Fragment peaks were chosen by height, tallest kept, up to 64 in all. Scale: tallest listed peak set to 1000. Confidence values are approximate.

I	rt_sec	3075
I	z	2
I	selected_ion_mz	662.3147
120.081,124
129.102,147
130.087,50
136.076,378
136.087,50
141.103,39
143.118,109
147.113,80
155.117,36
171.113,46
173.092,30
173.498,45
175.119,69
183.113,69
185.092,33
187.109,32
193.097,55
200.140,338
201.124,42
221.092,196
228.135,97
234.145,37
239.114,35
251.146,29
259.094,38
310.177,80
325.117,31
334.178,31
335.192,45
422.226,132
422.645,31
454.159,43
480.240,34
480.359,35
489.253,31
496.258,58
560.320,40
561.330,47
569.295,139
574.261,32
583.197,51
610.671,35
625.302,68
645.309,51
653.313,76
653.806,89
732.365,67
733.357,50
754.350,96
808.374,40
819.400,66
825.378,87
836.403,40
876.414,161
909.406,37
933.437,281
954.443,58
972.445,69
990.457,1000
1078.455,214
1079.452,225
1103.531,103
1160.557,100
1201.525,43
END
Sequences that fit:
1. YGIGGGSYFSTSK - 0.99
Modified residues: none | Elemental formula: C60H86N14O20 | Intensity explained: 61% | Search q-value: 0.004 | Neutral mass: 1322.615 Da | Order not fixed by the main ion series: none
Peaks accounted for:
ion	m/z
immonium F	120.08
y1-H2O+	129.10
y1-NH3+	130.09
immonium Y	136.08
int. GI-CO	143.12
y1+	147.11
int. GI	171.11
a2+	193.10
b2+	221.09
int. GIG	228.14
y2+	234.15
b3+	334.18
y3+	335.19
y4+	422.23
y5+	569.30
b7-H2O+	574.26
precursor-H2O++	653.31
precursor-NH3++	653.81
y6+	732.37
y7+	819.40
y8+	876.41
y9+	933.44
y10-H2O+	972.45
y10+	990.46
y11+	1103.53
y12+	1160.56

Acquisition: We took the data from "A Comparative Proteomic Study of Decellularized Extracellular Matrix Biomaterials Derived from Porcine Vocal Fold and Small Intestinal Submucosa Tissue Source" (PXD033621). The sample was obtained from Sus scrofa. Digestion was done with trypsin. The peptides were measured on Orbitrap Fusion.